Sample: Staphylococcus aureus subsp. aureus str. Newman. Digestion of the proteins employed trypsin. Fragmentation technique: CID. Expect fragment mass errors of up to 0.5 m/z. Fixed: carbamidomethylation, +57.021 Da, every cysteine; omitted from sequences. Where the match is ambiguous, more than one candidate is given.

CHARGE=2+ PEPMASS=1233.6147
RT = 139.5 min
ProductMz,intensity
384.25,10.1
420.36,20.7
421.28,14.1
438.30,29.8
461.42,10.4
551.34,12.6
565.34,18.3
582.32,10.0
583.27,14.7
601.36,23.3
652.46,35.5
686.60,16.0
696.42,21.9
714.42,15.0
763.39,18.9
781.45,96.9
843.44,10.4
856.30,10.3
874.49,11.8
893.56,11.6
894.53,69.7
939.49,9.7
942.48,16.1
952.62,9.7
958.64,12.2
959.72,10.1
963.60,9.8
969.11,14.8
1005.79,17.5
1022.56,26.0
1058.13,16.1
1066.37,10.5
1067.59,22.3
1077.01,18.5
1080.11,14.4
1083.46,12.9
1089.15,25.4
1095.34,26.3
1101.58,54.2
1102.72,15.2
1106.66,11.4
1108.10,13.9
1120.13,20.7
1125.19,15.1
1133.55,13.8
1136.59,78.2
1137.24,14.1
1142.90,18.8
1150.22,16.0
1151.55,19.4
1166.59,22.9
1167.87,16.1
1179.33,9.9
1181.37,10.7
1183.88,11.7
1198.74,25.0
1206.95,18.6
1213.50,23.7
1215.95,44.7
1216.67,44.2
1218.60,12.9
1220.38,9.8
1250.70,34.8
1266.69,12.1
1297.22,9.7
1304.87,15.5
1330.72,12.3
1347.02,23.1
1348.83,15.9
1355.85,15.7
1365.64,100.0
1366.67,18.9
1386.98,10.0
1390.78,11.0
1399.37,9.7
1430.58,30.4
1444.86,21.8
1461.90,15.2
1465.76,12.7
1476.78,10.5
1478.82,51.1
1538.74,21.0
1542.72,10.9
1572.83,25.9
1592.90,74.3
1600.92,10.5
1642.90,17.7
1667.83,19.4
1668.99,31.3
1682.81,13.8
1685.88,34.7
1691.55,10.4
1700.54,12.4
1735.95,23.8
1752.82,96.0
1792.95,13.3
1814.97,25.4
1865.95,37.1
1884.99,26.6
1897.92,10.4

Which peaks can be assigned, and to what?
438.30 y3 +QYK; 551.34 y4 +L; 652.46 y5 +T; 781.45 y6 +E; 894.53 y7 +I; 1022.56 y8 +Q; 1136.59 y9 +N; 1250.70 y10 +N; 1365.64 y11 +D; 1478.82 y12 +L; 1592.90 y13 +N; 1752.82 y14 +C; 1865.95 y15 +I; 969.11 y16²⁺ +A; 601.36 b6; 714.42 b7 +I; 874.49 b8 +C; 1101.58 b10 +NL; 1216.67 b11 +D; 1330.72 b12 +N; 1444.86 b13 +N; 1572.83 b14 +Q; 1685.88 b15 +I; 1814.97 b16 +E; 420.36 y3-H2O; 583.27 b6-H2O; 696.42 b7-H2O; 1667.83 b15-H2O; 1897.92 b17-H2O; 1102.72 b10 M+1; 1366.67 y11 M+1

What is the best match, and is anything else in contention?
SLLSEAICNLDNNQIETLQYK
Posterior probability: 99%

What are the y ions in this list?
y3, y4, y5, y6, y7, y8, y9, y10, y11, y12, y13, y14, y15 and y16.

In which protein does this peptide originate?
Glutamyl-aminopeptidase (NWMN_1638, A0A0H3KH34), residues 338 to 358.